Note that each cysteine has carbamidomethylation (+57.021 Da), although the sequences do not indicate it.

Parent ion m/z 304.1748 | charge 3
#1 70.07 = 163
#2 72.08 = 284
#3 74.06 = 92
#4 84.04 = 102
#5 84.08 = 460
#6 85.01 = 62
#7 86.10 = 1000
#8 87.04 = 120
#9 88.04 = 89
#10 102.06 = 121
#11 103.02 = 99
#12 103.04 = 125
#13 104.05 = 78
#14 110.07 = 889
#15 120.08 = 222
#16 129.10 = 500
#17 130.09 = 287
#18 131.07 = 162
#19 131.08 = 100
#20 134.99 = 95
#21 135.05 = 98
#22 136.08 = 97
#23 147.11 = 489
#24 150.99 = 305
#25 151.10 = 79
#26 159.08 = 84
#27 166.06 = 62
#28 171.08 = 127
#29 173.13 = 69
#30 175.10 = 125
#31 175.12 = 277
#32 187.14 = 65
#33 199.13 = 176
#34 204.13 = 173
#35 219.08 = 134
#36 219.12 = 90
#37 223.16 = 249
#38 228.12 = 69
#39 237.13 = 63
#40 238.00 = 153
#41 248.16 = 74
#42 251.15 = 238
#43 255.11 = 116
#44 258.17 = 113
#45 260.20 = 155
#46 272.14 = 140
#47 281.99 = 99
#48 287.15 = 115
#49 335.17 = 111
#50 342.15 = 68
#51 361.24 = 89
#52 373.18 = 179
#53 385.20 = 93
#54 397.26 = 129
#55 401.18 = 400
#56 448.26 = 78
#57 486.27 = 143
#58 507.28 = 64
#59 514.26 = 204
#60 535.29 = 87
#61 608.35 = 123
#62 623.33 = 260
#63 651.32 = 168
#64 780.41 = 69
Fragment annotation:
147.11	y1
74.06	y1(2+)
260.20	y2
397.26	y3
199.13	y3(2+)
272.14	b2
401.18	b3
514.26	b4
651.32	b5
129.10	y1-18
130.09	y1-17
255.11	b2-17
88.04	a1
373.18	a3
486.27	a4
623.33	a5
84.04	immonium E-18
84.08	immonium K-17
86.10	immonium L/I
102.06	immonium E
110.07	immonium H
Top candidate: DREIHIK
Match confidence: 95%
Alternative assignments: none close
Mods: none | Error: -0.7 ppm | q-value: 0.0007 | Protein match: Single-stranded nucleic acid-binding protein (SBP1, P10080) | Species: Saccharomyces cerevisiae | Order taken from the database: D1-R2

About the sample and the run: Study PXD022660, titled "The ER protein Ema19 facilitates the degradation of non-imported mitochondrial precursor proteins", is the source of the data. Species listed for the study: Chlamydomonas reinhardtii and Saccharomyces cerevisiae. Conditions of this sample: material: cell lysate; medium: full medium with 2% glucose; extract: GFP-Trap co-immunoprecipitation, on-bead tryptic digest. Cleaved with trypsin. MS/MS acquired on Q Exactive HF. Charge deconvolution was applied to those fragments whose charge was readable.